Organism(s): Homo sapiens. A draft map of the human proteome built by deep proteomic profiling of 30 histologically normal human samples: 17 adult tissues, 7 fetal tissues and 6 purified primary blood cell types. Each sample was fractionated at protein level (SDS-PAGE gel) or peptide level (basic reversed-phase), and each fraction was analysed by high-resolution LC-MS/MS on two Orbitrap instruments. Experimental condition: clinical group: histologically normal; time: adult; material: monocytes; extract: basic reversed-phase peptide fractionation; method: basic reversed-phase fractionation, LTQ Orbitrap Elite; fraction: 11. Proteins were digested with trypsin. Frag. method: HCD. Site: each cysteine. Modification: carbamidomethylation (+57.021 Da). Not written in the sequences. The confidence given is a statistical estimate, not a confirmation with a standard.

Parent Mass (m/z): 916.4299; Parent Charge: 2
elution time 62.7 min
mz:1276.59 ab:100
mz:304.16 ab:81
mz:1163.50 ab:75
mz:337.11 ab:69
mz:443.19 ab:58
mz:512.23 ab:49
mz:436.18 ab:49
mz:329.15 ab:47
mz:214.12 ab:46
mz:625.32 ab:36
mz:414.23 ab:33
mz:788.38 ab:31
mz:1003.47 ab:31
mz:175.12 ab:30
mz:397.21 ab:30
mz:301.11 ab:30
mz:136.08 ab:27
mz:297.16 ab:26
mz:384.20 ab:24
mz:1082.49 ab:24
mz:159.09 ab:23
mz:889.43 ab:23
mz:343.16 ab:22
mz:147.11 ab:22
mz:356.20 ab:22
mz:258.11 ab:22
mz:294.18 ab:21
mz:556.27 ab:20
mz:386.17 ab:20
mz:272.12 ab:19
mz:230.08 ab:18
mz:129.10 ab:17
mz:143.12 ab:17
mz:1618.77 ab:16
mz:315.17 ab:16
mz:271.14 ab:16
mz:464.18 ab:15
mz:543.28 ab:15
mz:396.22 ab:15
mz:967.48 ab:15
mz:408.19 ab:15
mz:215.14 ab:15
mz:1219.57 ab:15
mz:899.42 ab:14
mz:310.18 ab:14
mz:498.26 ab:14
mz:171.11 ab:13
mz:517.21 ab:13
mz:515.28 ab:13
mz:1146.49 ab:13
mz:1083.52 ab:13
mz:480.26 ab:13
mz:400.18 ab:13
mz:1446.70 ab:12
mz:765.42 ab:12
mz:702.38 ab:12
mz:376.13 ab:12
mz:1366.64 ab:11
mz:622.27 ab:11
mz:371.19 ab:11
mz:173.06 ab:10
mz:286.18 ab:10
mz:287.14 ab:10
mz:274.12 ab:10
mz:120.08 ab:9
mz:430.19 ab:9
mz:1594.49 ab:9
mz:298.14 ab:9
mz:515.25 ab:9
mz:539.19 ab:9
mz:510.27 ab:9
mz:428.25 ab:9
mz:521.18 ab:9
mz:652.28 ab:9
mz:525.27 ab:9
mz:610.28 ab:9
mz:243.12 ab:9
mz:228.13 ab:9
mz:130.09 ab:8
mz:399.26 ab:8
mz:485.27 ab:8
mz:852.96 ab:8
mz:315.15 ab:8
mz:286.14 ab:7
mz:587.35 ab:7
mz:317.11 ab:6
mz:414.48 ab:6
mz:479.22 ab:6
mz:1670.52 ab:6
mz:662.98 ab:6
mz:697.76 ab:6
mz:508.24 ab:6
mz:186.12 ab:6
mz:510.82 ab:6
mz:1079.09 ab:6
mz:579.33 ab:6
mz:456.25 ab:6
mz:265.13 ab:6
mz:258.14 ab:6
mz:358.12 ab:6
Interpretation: [+43.0058]-AVGDGILCNTYIDSYK, 0.99
Modified residues: carbamylation on the N-terminus
Elemental formula: C79H122N20O28S
Mass error: -0.3 ppm
Matched intensity: 42%
Observed mass: 1830.845 Da
Order taken from the database: A1-V2
What each peak is: y1 147.11, y2 310.18, y3 397.21, y4 512.23, y5 625.32, y6 788.38, y7 889.43, y8 1003.47, y9 1163.50, y10 1276.59, y12 1446.70, b2 214.12, b3 271.14, b4 386.17, b5 443.19, b6 556.27, y1-H2O 129.10, y1-NH3 130.09, a2 186.12, int GDG 230.08, int VGD 272.12, int DGI 286.14, int VGDG 329.15, int GDGI 343.16, int CNT-H2O 358.12, int CNT 376.13, int CNTY 539.19, Imm-Y 136.08